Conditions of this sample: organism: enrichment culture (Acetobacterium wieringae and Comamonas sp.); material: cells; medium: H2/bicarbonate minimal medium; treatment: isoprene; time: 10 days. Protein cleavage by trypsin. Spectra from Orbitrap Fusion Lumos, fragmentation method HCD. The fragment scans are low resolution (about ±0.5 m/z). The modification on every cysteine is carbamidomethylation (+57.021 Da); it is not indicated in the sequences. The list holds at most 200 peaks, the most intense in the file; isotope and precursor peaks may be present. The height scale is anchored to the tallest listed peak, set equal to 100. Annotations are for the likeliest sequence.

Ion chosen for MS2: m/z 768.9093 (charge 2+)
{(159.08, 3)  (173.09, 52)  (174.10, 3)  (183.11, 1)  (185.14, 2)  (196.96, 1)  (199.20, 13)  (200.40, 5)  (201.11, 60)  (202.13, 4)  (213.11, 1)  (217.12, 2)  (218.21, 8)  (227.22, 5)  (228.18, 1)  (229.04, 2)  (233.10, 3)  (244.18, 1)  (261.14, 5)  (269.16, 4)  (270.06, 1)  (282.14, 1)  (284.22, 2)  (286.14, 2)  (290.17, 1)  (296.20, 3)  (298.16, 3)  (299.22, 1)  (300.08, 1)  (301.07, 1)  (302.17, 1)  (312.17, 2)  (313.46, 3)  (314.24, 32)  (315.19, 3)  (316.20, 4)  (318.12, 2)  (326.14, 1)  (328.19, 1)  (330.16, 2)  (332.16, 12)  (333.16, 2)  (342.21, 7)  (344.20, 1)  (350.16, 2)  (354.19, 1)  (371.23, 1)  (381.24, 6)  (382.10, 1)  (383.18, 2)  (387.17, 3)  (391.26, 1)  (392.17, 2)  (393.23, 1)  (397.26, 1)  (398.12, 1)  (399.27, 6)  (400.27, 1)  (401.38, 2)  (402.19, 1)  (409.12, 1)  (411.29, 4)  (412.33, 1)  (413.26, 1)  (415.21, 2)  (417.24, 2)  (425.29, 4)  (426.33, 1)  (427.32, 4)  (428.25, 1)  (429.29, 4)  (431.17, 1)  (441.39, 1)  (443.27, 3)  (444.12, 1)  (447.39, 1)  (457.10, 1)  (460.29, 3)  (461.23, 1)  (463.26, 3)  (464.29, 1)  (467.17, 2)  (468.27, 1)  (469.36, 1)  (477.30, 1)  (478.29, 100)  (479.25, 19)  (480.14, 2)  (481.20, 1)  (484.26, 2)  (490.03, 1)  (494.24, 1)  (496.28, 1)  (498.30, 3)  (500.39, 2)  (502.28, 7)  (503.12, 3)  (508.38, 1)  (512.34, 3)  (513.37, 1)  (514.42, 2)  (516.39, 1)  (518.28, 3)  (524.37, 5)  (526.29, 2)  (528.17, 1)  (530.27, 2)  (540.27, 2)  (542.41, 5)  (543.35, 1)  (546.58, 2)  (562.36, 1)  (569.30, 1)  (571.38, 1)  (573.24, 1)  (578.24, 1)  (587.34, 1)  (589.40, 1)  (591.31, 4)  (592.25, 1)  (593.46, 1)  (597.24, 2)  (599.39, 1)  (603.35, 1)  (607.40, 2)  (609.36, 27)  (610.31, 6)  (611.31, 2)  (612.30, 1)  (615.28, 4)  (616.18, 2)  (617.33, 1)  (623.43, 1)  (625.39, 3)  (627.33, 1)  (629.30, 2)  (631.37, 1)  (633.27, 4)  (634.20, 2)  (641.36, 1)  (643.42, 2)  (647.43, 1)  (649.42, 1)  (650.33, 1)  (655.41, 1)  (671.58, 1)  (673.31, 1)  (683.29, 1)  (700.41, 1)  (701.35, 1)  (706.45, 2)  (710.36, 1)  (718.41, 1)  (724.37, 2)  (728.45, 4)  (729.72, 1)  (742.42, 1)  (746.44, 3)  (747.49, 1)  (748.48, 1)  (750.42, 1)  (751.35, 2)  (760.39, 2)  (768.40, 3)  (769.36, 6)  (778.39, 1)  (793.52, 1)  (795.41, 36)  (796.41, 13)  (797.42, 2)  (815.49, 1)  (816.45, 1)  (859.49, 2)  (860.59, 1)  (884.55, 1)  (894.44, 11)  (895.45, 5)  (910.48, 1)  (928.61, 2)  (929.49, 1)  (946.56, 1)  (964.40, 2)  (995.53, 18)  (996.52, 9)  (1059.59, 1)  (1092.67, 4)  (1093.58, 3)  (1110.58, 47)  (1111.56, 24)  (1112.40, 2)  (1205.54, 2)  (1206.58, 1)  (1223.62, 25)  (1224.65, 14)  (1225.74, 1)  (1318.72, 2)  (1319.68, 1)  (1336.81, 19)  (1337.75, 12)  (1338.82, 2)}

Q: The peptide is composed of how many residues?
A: The peptide is 13 residues long.

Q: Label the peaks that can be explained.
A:
218.21	y2
381.24	y3
478.29	y4
609.36	y5
795.41	y6
894.44	y7
995.53	y8
498.30	y8 2+
1110.58	y9
1223.62	y10
1336.81	y11
201.11	b2
314.24	b3
427.32	b4
542.41	b5
460.29	y4-H2O
591.31	y5-H2O
1205.54	y10-H2O
296.20	b3-H2O
524.37	b5-H2O
625.39	b6-H2O
724.37	b7-H2O
173.09	a2
399.27	a4
514.42	a5
159.08	W immonium
382.10	y3 M+1
428.25	b4 M+1
461.23	y4-H2O M+1
479.25	y4 M+1
543.35	b5 M+1
592.25	y5-H2O M+1
610.31	y5 M+1
796.41	y6 M+1
895.45	y7 M+1
996.52	y8 M+1
1111.56	y9 M+1
1206.58	y10-H2O M+1
1224.65	y10 M+1
1337.75	y11 M+1

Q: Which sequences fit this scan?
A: TVLIDTVWMPYAK
ID confidence: almost certain

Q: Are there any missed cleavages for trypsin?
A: Count: 0.